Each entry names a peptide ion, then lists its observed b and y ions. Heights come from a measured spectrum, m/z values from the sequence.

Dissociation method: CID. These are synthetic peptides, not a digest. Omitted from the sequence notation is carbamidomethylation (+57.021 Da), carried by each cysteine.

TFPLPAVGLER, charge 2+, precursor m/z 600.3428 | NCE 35
175.119 [1] "y1"
249.123 [7] "b2"
287.171 [1] "y5++"
304.162 [1] "y2"
346.176 [1] "b3"
371.216 [4] "y7++"
417.246 [1] "y3"
427.758 [1] "y8++"
459.260 [5] "b4"
474.267 [1] "y4"
476.285 [100] "y9++"
549.819 [1] "y10++"
556.313 [1] "b5"
573.336 [1] "y5"
627.350 [1] "b6"
644.373 [1] "y6"
726.419 [1] "b7"
741.425 [22] "y7"
783.440 [1] "b8"
854.509 [1] "y8"
896.524 [1] "b9"
951.562 [27] "y9"
1025.567 [1] "b10"

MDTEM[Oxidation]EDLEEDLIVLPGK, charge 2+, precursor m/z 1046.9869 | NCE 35
301.187 [27] "y3"
348.122 [1] "b3"
414.271 [67] "y4"
477.165 [2] "b4"
492.292 [1] "y9++"
513.340 [28] "y5"
613.356 [1] "y11++"
624.200 [3] "b5"
626.424 [12] "y6"
670.869 [2] "y12++"
735.390 [4] "y13++"
739.508 [8] "y7"
753.243 [6] "b6"
808.908 [1] "y14++"
854.535 [10] "y8"
868.270 [13] "b7"
923.953 [4] "y16++"
981.354 [15] "b8"
981.467 [15] "y17++"
983.577 [25] "y9"
1110.397 [10] "b9"
1112.620 [25] "y10"
1225.704 [10] "y11"
1239.439 [5] "b10"
1340.731 [19] "y12"
1354.466 [10] "b11"
1467.550 [18] "b12"
1469.773 [11] "y13"
1580.634 [37] "b13"
1616.809 [9] "y14"
1679.703 [100] "b14"
1745.851 [1] "y15"
1792.787 [82] "b15"
1846.899 [1] "y16"
1889.839 [1] "b16"
1946.861 [1] "b17"

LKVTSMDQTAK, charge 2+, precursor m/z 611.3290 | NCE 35
218.150 [1] "y2"
242.186 [24] "b2"
265.171 [1] "b5++"
319.198 [2] "y3"
341.255 [14] "b3"
388.205 [1] "b7++"
442.302 [6] "b4"
447.256 [14] "y4"
452.234 [1] "b8++"
502.758 [1] "b9++"
529.334 [3] "b5"
538.276 [1] "b10++"
554.787 [21] "y10++"
562.283 [7] "y5"
660.375 [4] "b6"
693.324 [8] "y6"
775.402 [15] "b7"
780.356 [21] "y7"
881.403 [62] "y8"
903.460 [1] "b8"
980.472 [100] "y9"
1004.508 [2] "b9"
1075.545 [8] "b10"
1108.567 [1] "y10"

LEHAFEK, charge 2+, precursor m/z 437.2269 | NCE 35
147.113 [6] "y1"
226.119 [2] "b4++"
243.134 [27] "b2"
247.634 [1] "y4++"
276.155 [5] "y2"
316.164 [95] "y5++"
364.174 [3] "b6++"
380.193 [26] "b3"
380.685 [26] "y6++"
423.224 [26] "y3"
451.230 [5] "b4"
494.261 [27] "y4"
598.298 [7] "b5"
631.320 [100] "y5"
727.341 [23] "b6"
760.362 [12] "y6"